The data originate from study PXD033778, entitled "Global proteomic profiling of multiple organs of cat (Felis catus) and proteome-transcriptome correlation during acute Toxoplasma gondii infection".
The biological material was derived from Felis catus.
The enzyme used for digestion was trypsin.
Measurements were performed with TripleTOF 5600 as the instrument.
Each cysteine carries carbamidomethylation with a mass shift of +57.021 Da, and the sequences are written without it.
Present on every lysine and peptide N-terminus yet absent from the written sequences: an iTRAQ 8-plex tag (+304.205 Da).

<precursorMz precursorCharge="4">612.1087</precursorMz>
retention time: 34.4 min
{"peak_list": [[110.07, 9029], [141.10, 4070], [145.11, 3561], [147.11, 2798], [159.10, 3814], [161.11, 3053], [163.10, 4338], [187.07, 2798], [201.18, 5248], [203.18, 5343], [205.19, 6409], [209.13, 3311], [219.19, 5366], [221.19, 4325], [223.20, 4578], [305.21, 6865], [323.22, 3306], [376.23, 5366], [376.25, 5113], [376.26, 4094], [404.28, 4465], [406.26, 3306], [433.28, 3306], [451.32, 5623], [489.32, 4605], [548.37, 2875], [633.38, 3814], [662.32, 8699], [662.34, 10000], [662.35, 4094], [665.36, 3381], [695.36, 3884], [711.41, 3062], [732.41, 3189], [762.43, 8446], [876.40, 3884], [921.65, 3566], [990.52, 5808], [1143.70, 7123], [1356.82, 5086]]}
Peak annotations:
762.43	b5
1143.70	y8
305.21	cleaved tag
990.52	b7
451.32	y1
376.25	b1
1356.82	y10
489.32	b2
633.38	b4
548.37	y2
Matches:
- AISGEIDVNVIARPSAPK 0.90
Matched intensity: 29%
Bond coverage: 9 of 17
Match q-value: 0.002
Protein match: Titin (TTN, A0ABI8A553)
Residues: 15618-15635